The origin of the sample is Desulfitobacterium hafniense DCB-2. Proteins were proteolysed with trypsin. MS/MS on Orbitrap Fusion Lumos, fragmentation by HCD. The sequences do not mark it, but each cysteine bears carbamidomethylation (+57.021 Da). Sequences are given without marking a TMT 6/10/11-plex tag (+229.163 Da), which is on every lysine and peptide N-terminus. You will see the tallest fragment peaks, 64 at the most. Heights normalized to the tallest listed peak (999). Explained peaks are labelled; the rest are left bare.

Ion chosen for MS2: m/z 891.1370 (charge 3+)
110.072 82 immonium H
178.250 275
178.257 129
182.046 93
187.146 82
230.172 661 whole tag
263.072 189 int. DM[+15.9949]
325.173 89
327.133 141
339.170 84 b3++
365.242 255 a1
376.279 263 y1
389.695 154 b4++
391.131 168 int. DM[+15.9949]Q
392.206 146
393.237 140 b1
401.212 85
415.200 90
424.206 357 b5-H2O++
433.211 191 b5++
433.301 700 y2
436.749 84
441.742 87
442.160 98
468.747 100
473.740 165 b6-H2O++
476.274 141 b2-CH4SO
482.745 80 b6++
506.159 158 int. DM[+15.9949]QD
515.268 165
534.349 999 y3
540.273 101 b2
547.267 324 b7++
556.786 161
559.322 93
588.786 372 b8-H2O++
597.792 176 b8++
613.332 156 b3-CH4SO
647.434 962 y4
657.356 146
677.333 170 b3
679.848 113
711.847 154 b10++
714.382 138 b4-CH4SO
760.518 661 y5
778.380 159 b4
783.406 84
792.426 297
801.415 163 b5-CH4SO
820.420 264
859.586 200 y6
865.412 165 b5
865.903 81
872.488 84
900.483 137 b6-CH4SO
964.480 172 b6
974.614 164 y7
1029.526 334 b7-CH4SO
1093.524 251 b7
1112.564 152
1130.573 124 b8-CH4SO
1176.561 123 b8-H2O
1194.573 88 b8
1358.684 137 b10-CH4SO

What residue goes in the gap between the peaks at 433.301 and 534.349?
Peak-to-peak difference 101.048; matches threonine (T), residue mass 101.048.

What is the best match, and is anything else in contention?
YM[+15.9949]HTSVETIDM[+15.9949]QDVILTGK, 0.99

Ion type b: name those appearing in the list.
b1, b2, b3, b4, b5, b6, b7, b8 and b10.